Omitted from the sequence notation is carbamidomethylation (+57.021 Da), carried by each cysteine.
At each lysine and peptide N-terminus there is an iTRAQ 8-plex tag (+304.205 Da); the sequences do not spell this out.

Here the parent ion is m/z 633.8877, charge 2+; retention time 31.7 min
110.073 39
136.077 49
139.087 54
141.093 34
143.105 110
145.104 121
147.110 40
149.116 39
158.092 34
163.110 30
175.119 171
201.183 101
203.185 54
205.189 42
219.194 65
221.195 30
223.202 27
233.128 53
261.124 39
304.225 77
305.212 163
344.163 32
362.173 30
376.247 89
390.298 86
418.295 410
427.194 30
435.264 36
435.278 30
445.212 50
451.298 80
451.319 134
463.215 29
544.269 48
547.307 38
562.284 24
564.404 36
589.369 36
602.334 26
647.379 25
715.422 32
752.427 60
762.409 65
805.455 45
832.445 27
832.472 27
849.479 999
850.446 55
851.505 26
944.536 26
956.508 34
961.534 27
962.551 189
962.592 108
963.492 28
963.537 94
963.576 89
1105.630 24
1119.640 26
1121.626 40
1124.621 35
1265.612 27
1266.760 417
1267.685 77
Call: IPYTTVLR [95%]
Formula: C52[13C]7H99N14[15N]O15
Cleavages seen: 4 of 7
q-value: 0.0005
From protein: FACT complex subunit SSRP1 (TNKS1BP1, A0ABI7YJM3)
Position in protein: 277-284
Organism: Felis catus
Observed mass: 1265.761 Da
Ions assigned: 175.119 y1, 589.369 y5, 752.427 y6, 849.479 y7, 418.295 b1, 158.092 y1-NH3, 390.298 a1, 1266.760 parent, 362.173 internal PYT, 463.215 internal PYTT, 562.284 internal PYTTV, 136.077 immonium Y, 305.212 whole tag

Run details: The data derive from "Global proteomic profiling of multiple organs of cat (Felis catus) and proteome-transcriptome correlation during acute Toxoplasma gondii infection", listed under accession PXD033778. Biological source: Felis catus. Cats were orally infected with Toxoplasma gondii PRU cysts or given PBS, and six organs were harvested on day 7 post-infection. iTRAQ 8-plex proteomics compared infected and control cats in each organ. Sample details: time: 7 days post-infection. The peptides come from proteins digested with trypsin. The spectra were recorded on TripleTOF 5600.